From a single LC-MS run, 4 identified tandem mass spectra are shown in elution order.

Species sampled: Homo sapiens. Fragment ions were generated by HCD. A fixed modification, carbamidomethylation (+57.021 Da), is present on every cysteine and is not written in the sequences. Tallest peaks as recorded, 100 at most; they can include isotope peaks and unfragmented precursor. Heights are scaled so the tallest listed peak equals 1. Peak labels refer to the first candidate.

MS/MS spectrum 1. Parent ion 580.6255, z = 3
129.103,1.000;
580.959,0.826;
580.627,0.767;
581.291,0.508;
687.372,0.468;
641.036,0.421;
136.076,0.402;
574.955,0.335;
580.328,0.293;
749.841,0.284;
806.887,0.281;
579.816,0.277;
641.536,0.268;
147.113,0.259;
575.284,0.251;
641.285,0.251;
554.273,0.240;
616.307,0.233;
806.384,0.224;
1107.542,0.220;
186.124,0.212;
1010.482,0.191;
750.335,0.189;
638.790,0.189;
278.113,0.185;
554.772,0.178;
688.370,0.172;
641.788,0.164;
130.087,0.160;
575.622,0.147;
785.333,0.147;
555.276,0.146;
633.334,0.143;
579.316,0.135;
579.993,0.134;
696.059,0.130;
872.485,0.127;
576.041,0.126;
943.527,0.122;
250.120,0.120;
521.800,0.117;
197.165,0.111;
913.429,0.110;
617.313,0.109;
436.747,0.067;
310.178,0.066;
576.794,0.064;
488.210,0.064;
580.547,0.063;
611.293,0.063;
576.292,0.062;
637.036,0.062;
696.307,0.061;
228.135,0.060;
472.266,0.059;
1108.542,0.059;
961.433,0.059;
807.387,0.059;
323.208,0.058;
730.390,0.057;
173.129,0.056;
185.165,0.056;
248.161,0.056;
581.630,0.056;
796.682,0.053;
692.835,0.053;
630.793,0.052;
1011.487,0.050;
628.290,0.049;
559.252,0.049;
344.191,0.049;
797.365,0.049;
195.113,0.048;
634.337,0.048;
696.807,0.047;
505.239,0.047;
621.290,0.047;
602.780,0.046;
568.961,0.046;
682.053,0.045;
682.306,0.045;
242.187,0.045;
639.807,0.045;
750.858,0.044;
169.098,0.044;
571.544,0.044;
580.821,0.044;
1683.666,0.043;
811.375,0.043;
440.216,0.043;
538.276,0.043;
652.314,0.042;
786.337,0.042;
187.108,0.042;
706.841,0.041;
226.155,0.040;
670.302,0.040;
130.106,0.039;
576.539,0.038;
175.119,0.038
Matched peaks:
147.113,y1
310.178,y2
670.302,y6
785.333,y7
913.429,y8
1010.482,y9
1107.542,y10
554.273,y10 2+
611.293,y11 2+
692.835,y12 2+
749.841,y13 2+
806.384,y14 2+
242.187,b2
633.334,b5
730.390,b6
129.103,y1-H2O
130.087,y1-NH3
602.780,y11-NH3 2+
616.307,b5-NH3
706.841,b13-H2O 2+
574.955,p-NH3 3+
580.627,p 3+
323.208,int. PPK
505.239,int. LNYN
136.076,immonium Y
130.106,y1-H2O iso1
554.772,y10 2+ iso1
555.276,y10 2+ iso2
575.284,p-NH3 3+ iso1
575.622,p-NH3 3+ iso2
580.959,p 3+ iso1
581.291,p 3+ iso2
581.630,p 3+ iso3
617.313,b5-NH3 iso1
634.337,b5 iso1
786.337,y7 iso1
806.887,y14 2+ iso1
807.387,y14 2+ iso2
1011.487,y9 iso1
1108.542,y10 iso1
Candidates, best first:
1) KLNYNPPKDDGSTYK (prob. 0.99)
Precursor mass error: +1.2 ppm

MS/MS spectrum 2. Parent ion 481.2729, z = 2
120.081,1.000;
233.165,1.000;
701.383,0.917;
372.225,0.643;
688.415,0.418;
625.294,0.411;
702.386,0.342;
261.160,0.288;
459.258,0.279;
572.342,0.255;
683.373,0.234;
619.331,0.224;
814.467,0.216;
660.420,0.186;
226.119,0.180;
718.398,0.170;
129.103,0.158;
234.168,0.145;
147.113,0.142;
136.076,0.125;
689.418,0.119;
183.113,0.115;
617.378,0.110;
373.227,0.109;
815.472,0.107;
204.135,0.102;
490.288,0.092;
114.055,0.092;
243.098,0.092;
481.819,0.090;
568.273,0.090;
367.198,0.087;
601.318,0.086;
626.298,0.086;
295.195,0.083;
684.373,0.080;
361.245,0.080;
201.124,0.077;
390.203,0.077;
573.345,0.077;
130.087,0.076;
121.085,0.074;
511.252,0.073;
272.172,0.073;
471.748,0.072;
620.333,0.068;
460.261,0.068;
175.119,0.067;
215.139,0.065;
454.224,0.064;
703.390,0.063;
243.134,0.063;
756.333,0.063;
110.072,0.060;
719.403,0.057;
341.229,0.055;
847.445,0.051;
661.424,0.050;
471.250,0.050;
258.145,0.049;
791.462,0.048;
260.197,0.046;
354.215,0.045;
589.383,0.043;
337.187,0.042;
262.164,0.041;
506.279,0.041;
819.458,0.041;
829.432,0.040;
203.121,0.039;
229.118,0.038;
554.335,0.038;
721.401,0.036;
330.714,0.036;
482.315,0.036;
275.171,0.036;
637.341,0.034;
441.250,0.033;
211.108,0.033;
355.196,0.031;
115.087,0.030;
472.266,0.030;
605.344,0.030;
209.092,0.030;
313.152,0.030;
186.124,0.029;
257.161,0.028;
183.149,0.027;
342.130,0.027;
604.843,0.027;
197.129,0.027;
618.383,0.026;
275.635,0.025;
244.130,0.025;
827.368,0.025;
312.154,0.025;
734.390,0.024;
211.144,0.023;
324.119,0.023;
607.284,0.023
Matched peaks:
147.113,y1
275.171,y2
372.225,y3
459.258,y4
572.342,y5
701.383,y6
814.467,y7
261.160,b2
390.203,b3
129.103,y1-H2O
130.087,y1-NH3
257.161,y2-H2O
258.145,y2-NH3
354.215,y3-H2O
355.196,y3-NH3
441.250,y4-H2O
554.335,y5-H2O
683.373,y6-H2O
233.165,a2
472.266,p-H2O 2+
183.113,int. LS-H2O
201.124,int. LS
215.139,int. LE-CO
226.119,int. PQ
243.134,int. LE
313.152,int. SPQ
120.081,immonium F
121.085,immonium F iso1
234.168,a2 iso1
262.164,b2 iso1
373.227,y3 iso1
460.261,y4 iso1
573.345,y5 iso1
684.373,y6-H2O iso1
702.386,y6 iso1
703.390,y6 iso2
815.472,y7 iso1
Candidates, best first:
1) FLELSPQK (prob. 0.99)
Precursor mass error: +3.3 ppm

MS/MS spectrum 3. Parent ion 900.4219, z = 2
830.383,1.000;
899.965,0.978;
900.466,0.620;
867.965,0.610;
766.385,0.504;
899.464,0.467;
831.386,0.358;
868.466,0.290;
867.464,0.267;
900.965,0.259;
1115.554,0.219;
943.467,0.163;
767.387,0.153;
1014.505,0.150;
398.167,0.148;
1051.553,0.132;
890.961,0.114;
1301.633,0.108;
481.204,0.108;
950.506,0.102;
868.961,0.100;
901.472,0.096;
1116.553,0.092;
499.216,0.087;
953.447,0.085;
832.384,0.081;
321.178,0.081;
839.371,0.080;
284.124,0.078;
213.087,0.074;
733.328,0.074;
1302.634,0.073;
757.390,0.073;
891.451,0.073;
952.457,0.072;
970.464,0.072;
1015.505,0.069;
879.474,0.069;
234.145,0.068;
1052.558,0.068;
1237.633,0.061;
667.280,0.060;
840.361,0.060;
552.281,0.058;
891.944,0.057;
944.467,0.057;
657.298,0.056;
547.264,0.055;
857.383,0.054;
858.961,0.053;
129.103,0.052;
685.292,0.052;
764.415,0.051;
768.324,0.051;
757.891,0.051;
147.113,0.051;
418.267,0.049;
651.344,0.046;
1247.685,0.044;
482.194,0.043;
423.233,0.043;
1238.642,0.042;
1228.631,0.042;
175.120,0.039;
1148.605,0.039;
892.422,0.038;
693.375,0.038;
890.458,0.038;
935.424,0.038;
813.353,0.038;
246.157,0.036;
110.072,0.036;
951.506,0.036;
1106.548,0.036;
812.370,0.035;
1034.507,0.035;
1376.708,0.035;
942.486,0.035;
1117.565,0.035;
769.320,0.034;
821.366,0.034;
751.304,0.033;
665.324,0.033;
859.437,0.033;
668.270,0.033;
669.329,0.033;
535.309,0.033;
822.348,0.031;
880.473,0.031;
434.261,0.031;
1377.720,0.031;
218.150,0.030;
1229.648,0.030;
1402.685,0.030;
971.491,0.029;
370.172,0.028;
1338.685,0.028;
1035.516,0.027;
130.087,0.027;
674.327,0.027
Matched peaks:
175.120,y1
246.157,y2
733.328,y6
830.383,y7
943.467,y8
1014.505,y9
1115.554,y10
1301.633,y11
1402.685,y12
213.087,b2
284.124,b3
398.167,b4
499.216,b5
685.292,b6
857.383,b8
970.464,b9
669.329,y6-CH4SO
766.385,y7-CH4SO
812.370,y7-H2O
813.353,y7-NH3
879.474,y8-CH4SO
950.506,y9-CH4SO
1051.553,y10-CH4SO
1237.633,y11-CH4SO
1338.685,y12-CH4SO
481.204,b5-H2O
482.194,b5-NH3
667.280,b6-H2O
668.270,b6-NH3
768.324,b7-H2O
839.371,b8-H2O
840.361,b8-NH3
952.457,b9-H2O
953.447,b9-NH3
370.172,a4
657.298,a6
767.387,y7-CH4SO iso1
831.386,y7 iso1
832.384,y7 iso2
880.473,y8-CH4SO iso1
944.467,y8 iso1
951.506,y9-CH4SO iso1
1015.505,y9 iso1
1052.558,y10-CH4SO iso1
1116.553,y10 iso1
1117.565,y10 iso2
1238.642,y11-CH4SO iso1
1302.634,y11 iso1
Candidates, best first:
1) PDANTWTALPPM[Oxidation]NEAR (prob. 0.99)
Precursor mass error: -0.9 ppm

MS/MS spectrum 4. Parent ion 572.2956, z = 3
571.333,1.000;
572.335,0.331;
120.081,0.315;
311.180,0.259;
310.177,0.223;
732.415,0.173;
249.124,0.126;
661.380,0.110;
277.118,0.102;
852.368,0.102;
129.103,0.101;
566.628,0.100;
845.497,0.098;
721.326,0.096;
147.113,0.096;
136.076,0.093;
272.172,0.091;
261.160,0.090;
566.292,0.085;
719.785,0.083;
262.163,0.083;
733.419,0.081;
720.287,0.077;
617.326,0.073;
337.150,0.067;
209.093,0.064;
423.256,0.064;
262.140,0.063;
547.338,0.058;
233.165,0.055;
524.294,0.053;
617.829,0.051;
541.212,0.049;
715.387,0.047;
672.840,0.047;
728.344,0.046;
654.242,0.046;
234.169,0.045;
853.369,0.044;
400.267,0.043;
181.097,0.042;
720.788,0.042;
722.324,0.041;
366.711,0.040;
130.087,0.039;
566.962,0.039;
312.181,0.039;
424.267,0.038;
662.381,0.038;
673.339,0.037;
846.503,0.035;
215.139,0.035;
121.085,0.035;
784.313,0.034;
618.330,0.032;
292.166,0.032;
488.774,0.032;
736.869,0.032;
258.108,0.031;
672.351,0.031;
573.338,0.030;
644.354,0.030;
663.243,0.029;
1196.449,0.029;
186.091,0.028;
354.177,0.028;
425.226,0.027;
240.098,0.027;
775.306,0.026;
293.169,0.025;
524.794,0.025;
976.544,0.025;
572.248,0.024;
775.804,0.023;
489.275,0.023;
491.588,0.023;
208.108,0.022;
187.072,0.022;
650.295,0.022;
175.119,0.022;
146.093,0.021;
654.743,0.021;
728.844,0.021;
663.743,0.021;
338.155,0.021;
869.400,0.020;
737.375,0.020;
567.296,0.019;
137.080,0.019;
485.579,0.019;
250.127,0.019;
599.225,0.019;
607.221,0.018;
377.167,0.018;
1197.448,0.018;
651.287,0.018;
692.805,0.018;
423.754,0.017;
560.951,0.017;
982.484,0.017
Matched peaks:
175.119,y1
272.172,y2
400.267,y3
547.338,y4
661.380,y5
732.415,y6
366.711,y6 2+
845.497,y7
423.256,y7 2+
976.544,y8
488.774,y8 2+
524.294,y9 2+
617.326,y11 2+
354.177,b3
644.354,y5-NH3
715.387,y6-NH3
672.351,y12-H2O 2+
672.840,y12-NH3 2+
736.869,y13-NH3 2+
208.108,b2-H2O
209.093,b2-NH3
337.150,b3-NH3
650.295,b6-H2O
721.326,b7-H2O
852.368,b8-H2O
566.292,p-H2O 3+
566.628,p-NH3 3+
187.072,int. GE
240.098,int. GEA-H2O
258.108,int. GEA
120.081,immonium F
121.085,immonium F iso1
338.155,b3-NH3 iso1
423.754,y7 2+ iso1
489.275,y8 2+ iso1
524.794,y9 2+ iso1
566.962,p-NH3 3+ iso1
567.296,p-NH3 3+ iso2
617.829,y11 2+ iso1
618.330,y11 2+ iso2
662.381,y5 iso1
673.339,y12-NH3 2+ iso1
722.324,b7-H2O iso1
733.419,y6 iso1
737.375,y13-NH3 2+ iso1
846.503,y7 iso1
853.369,b8-H2O iso1
Candidates, best first:
1) QPQQGEAMLANFKPR (prob. 0.99)
Precursor mass error: +1.7 ppm